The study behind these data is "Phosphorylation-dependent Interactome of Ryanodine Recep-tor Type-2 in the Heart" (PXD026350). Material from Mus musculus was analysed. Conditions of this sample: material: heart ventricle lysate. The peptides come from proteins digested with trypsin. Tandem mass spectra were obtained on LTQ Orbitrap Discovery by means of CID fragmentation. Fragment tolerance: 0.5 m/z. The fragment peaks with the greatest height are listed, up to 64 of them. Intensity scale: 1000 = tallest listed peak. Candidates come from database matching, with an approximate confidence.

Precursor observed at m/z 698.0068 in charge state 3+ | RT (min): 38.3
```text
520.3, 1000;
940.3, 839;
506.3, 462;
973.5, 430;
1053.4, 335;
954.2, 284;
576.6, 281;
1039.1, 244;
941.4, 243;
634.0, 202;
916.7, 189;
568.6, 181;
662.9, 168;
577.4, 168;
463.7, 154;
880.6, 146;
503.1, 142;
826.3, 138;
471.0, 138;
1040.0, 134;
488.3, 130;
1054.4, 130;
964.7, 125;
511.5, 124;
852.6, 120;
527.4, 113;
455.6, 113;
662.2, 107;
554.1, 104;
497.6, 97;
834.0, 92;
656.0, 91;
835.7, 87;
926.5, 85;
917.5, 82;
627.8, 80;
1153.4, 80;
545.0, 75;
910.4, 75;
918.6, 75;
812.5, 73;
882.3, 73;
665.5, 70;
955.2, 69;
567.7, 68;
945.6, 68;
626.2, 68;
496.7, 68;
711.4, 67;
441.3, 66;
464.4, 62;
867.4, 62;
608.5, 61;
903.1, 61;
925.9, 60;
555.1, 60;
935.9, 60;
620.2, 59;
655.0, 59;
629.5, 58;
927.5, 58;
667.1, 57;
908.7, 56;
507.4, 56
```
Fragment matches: 463.7: b8++, 520.3: b9++, 527.4: y9++, 576.6: b10++, 634.0: b11++, 711.4: y6+, 826.3: y7+, 880.6: y15++, 916.7: b16++, 940.3: y8+, 941.4: y8+ M+1, 954.2: y16++, 973.5: b17++, 1053.4: y9+, 1054.4: y9+ M+1
Proposed peptide: [Carbamidomethyl]-GAM[Oxidation]ITHQNIINDC[Carbamidomethyl]SGFIK
Estimated confidence: 0.40
Runners-up: GAM[Oxidation]ITH[Carbamidomethyl]QNIINDC[Carbamidomethyl]SGFIK (0.20)
The site of the modification is ambiguous.
Measured neutral mass: 2090.999 Da